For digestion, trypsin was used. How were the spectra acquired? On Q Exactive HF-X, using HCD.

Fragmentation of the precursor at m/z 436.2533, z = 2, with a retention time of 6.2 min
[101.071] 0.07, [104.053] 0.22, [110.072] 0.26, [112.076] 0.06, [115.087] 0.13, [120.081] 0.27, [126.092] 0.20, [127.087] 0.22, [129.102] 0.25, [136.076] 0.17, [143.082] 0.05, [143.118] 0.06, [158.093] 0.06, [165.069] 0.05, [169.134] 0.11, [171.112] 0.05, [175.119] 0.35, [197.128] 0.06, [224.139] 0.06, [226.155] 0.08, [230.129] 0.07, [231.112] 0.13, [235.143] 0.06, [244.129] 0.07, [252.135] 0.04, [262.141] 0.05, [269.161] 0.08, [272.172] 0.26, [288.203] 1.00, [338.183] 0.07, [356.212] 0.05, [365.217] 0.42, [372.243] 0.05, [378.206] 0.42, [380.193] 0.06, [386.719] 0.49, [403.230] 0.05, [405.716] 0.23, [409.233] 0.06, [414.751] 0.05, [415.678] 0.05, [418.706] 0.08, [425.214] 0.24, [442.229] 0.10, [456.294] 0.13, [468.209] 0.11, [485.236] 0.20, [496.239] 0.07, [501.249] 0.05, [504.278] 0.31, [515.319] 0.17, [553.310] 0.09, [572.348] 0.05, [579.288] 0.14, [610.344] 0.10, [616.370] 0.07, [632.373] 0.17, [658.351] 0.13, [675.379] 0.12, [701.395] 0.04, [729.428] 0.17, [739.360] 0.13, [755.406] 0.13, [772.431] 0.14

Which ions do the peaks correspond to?
175.119 (y1 +R); 288.203 (y2 +L); 403.230 (y3 +D); 504.278 (y4 +T); 675.379 (y5 +K(+43.01)); 772.431 (y6 +P); 386.719 (y6^2); 197.128 (b2 +VP); 235.143 (b4^2 +K(+43.01)T); 158.093 (y1-17); 244.129 (y4-17^2); 658.351 (y5-17); 755.406 (y6-17); 378.206 (y6-17^2); 169.134 (a2); 485.236 (int PK(+43.01)TD)

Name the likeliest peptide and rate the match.
1) VPK(+43.01)TDLR - highly likely